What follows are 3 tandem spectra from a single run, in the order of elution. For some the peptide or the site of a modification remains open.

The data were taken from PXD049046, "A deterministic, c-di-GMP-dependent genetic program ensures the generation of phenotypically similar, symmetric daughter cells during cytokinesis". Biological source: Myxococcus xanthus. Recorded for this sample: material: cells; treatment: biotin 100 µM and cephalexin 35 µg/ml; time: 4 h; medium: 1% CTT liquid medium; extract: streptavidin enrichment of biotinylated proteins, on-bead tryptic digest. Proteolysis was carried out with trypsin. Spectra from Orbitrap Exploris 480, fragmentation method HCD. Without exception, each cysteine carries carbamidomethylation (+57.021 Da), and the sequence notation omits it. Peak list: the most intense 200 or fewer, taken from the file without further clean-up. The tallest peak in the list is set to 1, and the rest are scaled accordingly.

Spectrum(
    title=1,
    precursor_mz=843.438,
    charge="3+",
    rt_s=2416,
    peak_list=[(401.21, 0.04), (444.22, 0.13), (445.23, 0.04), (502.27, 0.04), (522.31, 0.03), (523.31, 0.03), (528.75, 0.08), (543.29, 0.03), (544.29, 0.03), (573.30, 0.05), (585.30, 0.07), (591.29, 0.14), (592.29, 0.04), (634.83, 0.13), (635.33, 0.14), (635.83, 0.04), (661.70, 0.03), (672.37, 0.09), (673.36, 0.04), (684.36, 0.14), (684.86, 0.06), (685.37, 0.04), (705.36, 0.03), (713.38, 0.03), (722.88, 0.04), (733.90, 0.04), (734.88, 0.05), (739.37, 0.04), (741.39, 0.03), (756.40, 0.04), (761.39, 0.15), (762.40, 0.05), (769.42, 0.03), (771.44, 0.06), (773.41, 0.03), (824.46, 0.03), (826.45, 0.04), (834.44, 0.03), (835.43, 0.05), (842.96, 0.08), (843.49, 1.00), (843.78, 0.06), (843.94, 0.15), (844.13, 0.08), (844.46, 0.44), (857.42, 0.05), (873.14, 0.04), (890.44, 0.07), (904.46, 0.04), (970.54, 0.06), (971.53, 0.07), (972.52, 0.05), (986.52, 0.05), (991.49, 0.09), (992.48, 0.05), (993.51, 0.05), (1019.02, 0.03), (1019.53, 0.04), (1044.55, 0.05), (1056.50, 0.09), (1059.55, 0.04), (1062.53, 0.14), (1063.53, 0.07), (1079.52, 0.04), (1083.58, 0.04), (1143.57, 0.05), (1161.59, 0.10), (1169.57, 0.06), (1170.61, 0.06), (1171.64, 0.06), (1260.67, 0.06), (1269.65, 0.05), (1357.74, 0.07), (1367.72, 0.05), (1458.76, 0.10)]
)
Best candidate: SREGIPSEAELVVVATEGLFPDGR (90%)
Chemical formula: C110H178N30O38
Order not fixed by the main ion series: S1-R2, E3-I5, P6-E10, G18-L19, P21-R24
Peak assignments:
444.22,y4
445.23,y4 isotope
528.75,b10++
543.29,b5
585.30,b11++
591.29,y5
592.29,y5 isotope
634.83,b12++
635.33,b12++ isotope
635.83,b12++ 2nd isotope
684.36,b13++
684.86,b13++ isotope
733.90,b14++
761.39,y7
762.40,y22+++
769.42,b15++
890.44,y8
904.46,b18-NH3++
991.49,y9
993.51,y19++
1056.50,b10
1062.53,y10
1063.53,y10 isotope
1143.57,y11-H2O
1161.59,y11
1169.57,b11
1260.67,y12
1367.72,b13

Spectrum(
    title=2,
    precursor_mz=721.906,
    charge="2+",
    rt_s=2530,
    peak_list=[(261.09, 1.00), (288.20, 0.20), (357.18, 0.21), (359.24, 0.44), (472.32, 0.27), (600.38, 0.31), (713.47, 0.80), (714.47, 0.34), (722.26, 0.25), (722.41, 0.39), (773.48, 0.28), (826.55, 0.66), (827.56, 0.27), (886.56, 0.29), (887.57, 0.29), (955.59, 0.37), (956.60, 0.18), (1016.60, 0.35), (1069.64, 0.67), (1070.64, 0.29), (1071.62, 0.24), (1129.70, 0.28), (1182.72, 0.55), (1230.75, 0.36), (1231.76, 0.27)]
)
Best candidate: MELNEILQIALR (99%)
Chemical formula: C63H111N17O19S
Order not fixed by the main ion series: M1-E2, L11-R12
Peak assignments:
261.09,b2
288.20,y2
357.18,internal-ELN
359.24,y3
472.32,y4
600.38,y5
713.47,y6
714.47,y6 isotope
826.55,y7
827.56,y7 isotope
955.59,y8
956.60,y8 isotope
1069.64,y9
1070.64,y9 isotope
1182.72,y10

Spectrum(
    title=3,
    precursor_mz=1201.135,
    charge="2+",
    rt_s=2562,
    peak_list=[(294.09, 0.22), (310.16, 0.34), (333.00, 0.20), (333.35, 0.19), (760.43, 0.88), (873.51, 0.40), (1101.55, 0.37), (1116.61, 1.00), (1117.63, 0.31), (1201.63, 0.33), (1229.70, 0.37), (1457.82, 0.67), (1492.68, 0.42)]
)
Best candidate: DVSTQQWVDLLGSVLPTQSVTK (60%); other (40%)
Peak assignments:
760.43,y7
873.51,y8
1116.61,y11
1229.70,y12
1457.82,y14